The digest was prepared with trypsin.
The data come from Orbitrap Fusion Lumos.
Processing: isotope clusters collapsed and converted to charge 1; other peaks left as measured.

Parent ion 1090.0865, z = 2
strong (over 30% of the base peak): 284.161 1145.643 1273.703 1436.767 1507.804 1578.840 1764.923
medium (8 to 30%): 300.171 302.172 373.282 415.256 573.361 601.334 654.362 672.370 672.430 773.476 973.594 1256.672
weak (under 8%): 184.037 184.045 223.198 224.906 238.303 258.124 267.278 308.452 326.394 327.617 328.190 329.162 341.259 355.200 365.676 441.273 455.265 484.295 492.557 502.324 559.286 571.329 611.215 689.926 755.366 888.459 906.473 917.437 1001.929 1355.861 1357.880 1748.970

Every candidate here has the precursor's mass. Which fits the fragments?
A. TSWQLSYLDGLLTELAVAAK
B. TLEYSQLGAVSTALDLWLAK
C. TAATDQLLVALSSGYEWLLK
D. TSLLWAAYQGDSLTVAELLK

The answer is D. How many b and y ions does each candidate match? 0 for A, 0 for B, 1 for C and 17 for D.

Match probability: 0.99
Interpreted peaks: y13 at 1436.767, y15 at 1578.840, y14 at 1507.804, y11 at 1145.643, b3-H2O at 284.161, y12 at 1273.703, y16 at 1764.923, b3 at 302.172, y9 at 973.594, y5 at 573.361, y7 at 773.476, b4 at 415.256, b6 at 672.370, b5 at 601.334, y12-NH3 at 1256.672, y3 at 373.282, b6-H2O at 654.362, y6 at 672.430, internal LW at 300.171, internal WAA at 329.162, b8-H2O at 888.459, internal WA at 258.124, b8 at 906.473, y4 at 502.324, internal LLWA at 484.295